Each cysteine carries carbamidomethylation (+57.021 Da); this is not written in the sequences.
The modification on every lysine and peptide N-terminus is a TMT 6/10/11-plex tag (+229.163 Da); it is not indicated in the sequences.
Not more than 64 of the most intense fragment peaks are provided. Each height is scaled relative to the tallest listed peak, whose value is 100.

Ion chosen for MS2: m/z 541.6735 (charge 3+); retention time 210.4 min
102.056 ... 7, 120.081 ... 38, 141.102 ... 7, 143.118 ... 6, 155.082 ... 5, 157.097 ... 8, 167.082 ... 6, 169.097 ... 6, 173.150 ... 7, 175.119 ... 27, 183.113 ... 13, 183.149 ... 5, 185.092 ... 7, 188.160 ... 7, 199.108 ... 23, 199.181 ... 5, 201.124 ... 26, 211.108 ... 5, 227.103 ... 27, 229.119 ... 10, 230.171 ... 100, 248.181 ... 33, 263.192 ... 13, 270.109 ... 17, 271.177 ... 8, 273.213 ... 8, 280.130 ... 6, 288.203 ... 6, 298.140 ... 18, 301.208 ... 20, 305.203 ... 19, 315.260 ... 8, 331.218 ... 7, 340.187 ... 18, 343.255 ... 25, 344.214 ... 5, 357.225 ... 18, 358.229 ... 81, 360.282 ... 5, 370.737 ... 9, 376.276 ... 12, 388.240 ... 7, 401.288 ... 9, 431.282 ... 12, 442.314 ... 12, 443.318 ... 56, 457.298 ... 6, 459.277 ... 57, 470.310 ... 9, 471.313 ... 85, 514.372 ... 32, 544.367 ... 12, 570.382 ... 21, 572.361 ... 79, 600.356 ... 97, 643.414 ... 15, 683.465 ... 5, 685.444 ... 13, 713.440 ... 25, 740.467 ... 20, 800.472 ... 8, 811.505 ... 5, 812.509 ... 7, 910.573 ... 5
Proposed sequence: LQEIVAPELIIR - 0.99
Modified residues: only the fixed ones | Formula: C72[13C]4H132N17[15N]O20 | Calculated mass: 1621.9970 Da | Precursor error: +1.0 ppm | Bond coverage: 11 of 11 | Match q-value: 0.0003 | Protein's organism: Emiliania huxleyi | Order not fixed by the main ion series: none
Ion assignments: 230.171 whole tag, 600.356 b3, 471.313 b2, 572.361 a3, 443.318 a2, 514.372 y4, 175.119 y1, 227.103 int. PE, 343.255 b1, 713.440 b4, 199.108 int. PE-CO, 740.467 y6, 340.187 int. PEL, 298.140 int. APE, 643.414 y5, 685.444 a4, 401.288 y3, 370.737 y6 2+, 271.177 y2-NH3, 315.260 a1, 141.102 int. AP-CO, 812.509 b5, 102.056 imm. E, 288.203 y2, 280.130 int. APE-H2O, 169.097 int. AP, 910.573 y8, 811.505 y7

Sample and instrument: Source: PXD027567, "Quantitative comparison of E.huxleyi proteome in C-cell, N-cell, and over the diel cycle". Source species: Emiliania huxleyi. The proteins were cleaved with trypsin. Spectra were recorded on Q Exactive HF using HCD fragmentation.